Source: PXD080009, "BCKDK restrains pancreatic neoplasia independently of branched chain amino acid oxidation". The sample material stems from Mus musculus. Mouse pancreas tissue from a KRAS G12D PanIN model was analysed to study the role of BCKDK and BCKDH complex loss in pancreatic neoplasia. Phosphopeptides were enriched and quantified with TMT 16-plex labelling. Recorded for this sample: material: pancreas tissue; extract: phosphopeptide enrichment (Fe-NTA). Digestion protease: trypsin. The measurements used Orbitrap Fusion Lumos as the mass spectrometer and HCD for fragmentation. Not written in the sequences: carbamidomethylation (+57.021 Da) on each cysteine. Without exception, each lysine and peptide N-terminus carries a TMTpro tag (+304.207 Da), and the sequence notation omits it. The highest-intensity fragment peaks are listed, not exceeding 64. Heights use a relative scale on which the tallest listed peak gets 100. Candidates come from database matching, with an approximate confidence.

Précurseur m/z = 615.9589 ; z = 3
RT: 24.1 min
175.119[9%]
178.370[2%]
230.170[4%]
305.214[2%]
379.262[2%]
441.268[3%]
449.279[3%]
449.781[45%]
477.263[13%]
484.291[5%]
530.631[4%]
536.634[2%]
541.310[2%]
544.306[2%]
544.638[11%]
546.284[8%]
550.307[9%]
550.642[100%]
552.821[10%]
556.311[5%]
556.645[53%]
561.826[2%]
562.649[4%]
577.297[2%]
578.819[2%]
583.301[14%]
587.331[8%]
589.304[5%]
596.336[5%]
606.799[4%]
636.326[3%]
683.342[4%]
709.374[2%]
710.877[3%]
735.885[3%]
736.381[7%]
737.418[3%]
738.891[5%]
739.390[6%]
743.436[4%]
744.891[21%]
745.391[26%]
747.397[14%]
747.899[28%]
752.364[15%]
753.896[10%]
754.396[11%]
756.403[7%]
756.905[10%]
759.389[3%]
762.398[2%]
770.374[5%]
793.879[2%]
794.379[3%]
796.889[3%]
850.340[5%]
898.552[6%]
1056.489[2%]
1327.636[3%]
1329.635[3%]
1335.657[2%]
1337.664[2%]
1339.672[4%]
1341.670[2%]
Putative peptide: GDS[Phospho]HS[Phospho]PGHKR, 99%
Molecular formula: C59[13C]14H120N20[15N]4O27P2
Theoretical neutral mass: 1844.8581 Da
Precursor mass error: -1.8 ppm
Share of listed intensity explained: 22%
Bond coverage: 3 of 9
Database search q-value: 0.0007
Protein: Serine/arginine repetitive matrix protein 2 (Srrm2, Q8BTI8)
Position in protein: 2677-2686
Order taken from the database: G1-D2, S3-S5, P6-K9
Peak labels: y1 at 175.119 | tag ion at 305.214 | y5-NH3²⁺ at 441.268 | y5²⁺ at 449.781 | b2 at 477.263 | y6-H3PO4²⁺ at 484.291 | b3-H3PO4 at 546.284 | y7-H3PO4²⁺ at 552.821 | prec-H3PO4³⁺ at 583.301 | y8-H3PO4²⁺ at 636.326 | b4-H3PO4 at 683.342 | b5-H3PO4 at 850.340 | y5 at 898.552